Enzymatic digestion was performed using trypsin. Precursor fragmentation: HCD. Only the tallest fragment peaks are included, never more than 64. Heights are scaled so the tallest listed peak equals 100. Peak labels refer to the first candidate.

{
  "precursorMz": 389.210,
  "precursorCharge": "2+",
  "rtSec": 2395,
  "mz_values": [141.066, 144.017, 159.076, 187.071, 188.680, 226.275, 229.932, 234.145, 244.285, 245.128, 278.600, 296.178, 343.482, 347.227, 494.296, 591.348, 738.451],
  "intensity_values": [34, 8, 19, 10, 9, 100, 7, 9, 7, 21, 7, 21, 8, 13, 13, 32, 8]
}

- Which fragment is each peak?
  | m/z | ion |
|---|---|
| 234.145 | y2 +SK |
| 347.227 | y3 +I |
| 494.296 | y4 +F |
| 591.348 | y5 +P |
| 296.178 | y5^2+ |
| 187.071 | b2 +AD |
| 159.076 | a2 |

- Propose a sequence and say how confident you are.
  {"ADPFISK": "99%"}

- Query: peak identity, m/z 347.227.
  Identity of m/z 347.227: y3 - the last 3 residues (ISK), charge 1+.

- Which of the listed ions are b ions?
  b2.

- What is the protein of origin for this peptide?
  FAD-binding domain-containing protein (CHLRE_16g690431v5, A8JAG1, Chlamydomonas reinhardtii), residues 311 to 317.